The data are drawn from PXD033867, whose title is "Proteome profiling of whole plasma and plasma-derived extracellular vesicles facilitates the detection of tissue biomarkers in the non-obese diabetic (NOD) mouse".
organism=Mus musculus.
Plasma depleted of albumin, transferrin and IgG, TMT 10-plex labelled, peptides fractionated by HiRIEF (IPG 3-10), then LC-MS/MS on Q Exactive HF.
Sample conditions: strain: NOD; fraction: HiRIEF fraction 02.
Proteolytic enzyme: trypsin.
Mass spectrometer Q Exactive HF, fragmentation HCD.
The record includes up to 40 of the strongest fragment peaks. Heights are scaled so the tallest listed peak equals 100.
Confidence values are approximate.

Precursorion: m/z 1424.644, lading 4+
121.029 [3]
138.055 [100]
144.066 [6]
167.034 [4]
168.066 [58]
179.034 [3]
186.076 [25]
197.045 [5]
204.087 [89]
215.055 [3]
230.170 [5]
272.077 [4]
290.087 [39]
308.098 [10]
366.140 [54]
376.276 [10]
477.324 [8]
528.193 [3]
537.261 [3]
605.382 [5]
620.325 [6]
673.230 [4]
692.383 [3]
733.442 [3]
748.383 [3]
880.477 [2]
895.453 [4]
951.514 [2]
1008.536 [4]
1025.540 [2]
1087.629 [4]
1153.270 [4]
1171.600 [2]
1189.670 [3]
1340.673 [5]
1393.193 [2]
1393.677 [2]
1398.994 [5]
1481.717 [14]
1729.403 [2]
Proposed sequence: no peptide assigned